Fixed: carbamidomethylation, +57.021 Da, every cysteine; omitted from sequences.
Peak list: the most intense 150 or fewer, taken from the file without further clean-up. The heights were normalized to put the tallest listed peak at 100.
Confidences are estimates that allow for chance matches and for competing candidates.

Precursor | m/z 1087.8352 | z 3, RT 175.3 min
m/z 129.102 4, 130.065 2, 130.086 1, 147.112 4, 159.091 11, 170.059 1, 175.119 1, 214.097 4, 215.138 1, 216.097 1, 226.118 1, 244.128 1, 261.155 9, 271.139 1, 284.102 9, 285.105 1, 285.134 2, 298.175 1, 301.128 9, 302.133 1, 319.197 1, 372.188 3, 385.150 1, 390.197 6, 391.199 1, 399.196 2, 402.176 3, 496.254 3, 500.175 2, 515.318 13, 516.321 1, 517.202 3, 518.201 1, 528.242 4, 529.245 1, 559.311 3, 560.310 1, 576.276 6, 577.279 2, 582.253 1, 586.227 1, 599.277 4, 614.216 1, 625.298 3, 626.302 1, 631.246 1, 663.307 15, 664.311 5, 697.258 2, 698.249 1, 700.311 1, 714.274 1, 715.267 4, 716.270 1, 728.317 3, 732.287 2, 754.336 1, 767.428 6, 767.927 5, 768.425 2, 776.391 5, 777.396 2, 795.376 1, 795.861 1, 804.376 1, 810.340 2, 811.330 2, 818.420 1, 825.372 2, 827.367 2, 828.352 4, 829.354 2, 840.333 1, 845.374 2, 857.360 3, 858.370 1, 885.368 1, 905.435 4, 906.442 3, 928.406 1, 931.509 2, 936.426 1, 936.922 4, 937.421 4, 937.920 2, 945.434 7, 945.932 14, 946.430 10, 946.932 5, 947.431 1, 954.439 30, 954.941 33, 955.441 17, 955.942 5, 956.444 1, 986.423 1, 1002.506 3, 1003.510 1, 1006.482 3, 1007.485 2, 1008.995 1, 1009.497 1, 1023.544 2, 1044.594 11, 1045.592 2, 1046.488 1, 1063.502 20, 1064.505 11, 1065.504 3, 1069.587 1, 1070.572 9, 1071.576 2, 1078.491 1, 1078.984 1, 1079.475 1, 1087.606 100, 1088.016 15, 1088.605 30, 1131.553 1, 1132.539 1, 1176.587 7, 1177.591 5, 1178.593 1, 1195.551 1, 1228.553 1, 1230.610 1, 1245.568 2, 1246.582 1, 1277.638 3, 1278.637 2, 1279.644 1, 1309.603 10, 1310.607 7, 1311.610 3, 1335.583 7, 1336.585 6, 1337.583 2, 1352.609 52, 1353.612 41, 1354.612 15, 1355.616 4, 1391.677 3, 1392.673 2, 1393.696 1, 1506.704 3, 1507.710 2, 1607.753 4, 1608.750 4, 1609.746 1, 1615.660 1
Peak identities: 147.11 is y1+, 261.16 is y2+, 390.20 is y3+, 576.28 is y4+, 663.31 is y5+, 776.39 is y6+, 905.44 is y7+, 1006.48 is y8+, 1063.50 is y9+, 1176.59 is y10+, 1277.64 is y11+, 1391.68 is y12+, 1506.70 is y13+, 1607.75 is y14+, 804.38 is y14++, 954.44 is y16++, 129.10 is y1-H2O+, 130.09 is y1-NH3+, 244.13 is y2-NH3+, 372.19 is y3-H2O+, 795.38 is y14-H2O++, 795.86 is y14-NH3++, 945.43 is y16-H2O++, 945.93 is y16-NH3++, 284.10 is b2-H2O+, 215.14 is internal-LT, 216.10 is internal-NT, 301.13 is internal-WN, 402.18 is internal-WNT, 517.20 is internal-WNTD, 159.09 is imm W, 285.11 is b2-H2O+ isotope, 302.13 is internal-WN isotope, 391.20 is y3+ isotope, 518.20 is internal-WNTD isotope, 577.28 is y4+ isotope, 664.31 is y5+ isotope, 777.40 is y6+ isotope, 906.44 is y7+ isotope, 946.43 is y16-NH3++ isotope, 946.93 is y16-NH3++ 2nd isotope, 947.43 is y16-NH3++ 3rd isotope, 954.94 is y16++ isotope, 955.44 is y16++ 2nd isotope, 955.94 is y16++ 3rd isotope, 1007.49 is y8+ isotope, 1064.51 is y9+ isotope, 1065.50 is y9+ 2nd isotope, 1177.59 is y10+ isotope, 1178.59 is y10+ 2nd isotope, 1278.64 is y11+ isotope, 1279.64 is y11+ 2nd isotope, 1392.67 is y12+ isotope, 1507.71 is y13+ isotope, 1608.75 is y14+ isotope, 1609.75 is y14+ 2nd isotope
Putative IDs: {"[Acetyl]-VCNYGLTFTQKWNTDNTLGTEISWENK": "90%"}
Modified residues: acetylation on the N-terminus | Monoisotopic mass: 3260.5084 Da | Cleavages seen: 15 of 26 | Precursor neutral mass: 3260.484 Da | Order not fixed by the main ion series: V1-K11, W12-N13

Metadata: Sample from Homo sapiens. Experimental condition: material: cell line; strain: 59M. Cleaved with trypsin. Fragmented by HCD.